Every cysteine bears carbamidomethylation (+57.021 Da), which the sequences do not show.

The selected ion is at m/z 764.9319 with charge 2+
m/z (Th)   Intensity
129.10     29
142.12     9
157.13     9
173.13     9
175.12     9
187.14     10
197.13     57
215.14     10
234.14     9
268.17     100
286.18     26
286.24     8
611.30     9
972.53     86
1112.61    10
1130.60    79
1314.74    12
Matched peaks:
129.10 y_1-H2O
187.14 a_2
197.13 b_2-H2O
215.14 b_2
234.14 y_2
268.17 b_3-H2O
286.18 b_3
972.53 y_9
1130.60 y_11
Putative peptide: LTAIGTPEAEALKSK
Match probability: 90%
Close rivals: n/a
Mods: none | Formula: C67H117N17O23 | Precursor mass error: -1.0 ppm | Share of listed intensity explained: 85% | Bonds covered: 5 of 14 | Measured neutral mass: 1527.849 Da | Order taken from the database: L1-T2, G5-T6, P7-K13, S14-K15

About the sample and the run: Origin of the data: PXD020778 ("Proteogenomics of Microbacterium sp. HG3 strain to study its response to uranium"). Organism: Microbacterium sp. The sample: strain: HG3. Digestion protease: trypsin. Acquisition was done on Q Exactive HF.